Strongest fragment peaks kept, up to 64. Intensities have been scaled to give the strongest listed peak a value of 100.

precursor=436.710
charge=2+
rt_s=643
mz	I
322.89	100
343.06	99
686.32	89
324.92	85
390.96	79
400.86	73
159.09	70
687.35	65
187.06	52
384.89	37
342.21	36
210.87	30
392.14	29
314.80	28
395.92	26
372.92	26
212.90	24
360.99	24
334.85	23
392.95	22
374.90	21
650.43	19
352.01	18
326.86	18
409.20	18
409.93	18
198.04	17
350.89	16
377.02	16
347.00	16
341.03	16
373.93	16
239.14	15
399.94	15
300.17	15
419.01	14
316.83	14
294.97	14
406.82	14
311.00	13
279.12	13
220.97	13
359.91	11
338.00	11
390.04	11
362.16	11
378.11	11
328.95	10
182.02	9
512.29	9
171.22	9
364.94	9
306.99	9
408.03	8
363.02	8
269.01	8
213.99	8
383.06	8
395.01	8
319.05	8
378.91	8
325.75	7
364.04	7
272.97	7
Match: GQEGDAAPK - 55% or SVSSSSYR - 15%
Precursor neutral mass: 871.405 Da
Labelled peaks (first sequence):
mz,ion
314.80,b3+ or y3+

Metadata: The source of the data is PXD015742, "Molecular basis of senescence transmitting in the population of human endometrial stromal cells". Taxonomy: Homo sapiens. Cleavage enzyme: trypsin. MS used: LTQ Orbitrap Velos. Fragment m/z values are accurate only to about 0.5.